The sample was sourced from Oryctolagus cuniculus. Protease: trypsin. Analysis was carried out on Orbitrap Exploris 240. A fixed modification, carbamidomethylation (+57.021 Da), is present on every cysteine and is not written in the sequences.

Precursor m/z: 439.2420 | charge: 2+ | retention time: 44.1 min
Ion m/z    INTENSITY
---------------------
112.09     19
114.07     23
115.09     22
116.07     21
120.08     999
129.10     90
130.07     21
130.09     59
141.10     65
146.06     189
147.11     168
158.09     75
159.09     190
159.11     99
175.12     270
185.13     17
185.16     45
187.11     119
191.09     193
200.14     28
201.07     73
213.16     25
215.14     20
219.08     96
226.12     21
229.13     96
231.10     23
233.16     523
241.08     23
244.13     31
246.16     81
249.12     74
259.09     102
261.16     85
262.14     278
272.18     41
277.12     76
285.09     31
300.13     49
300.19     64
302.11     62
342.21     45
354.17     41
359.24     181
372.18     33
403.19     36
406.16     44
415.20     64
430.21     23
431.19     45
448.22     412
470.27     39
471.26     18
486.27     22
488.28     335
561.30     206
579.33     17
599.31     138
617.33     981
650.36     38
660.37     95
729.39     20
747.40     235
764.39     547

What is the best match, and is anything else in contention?
LFEELAR - confident, 99%

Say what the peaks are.
175.12 is y1, 246.16 is y2, 359.24 is y3, 488.28 is y4, 617.33 is y5, 764.39 is y6, 261.16 is b2, 158.09 is y1-NH3, 229.13 is y2-NH3, 342.21 is y3-NH3, 470.27 is y4-H2O, 599.31 is y5-H2O, 233.16 is a2, 185.13 is int(LA), 231.10 is int(EE-CO), 241.08 is int(EE-H2O), 249.12 is int(FE-CO), 259.09 is int(EE), 277.12 is int(FE), 354.17 is int(EEL-H2O), 372.18 is int(EEL), 406.16 is int(FEE), 112.09 is Imm-R-NH3, 120.08 is Imm-F
Probably mixed in: MSVIWDK (2+), giving 147.11 is y1, 219.08 is b2, 262.14 is y2, 448.22 is y3, 561.30 is y4, 660.37 is y5, 747.40 is y6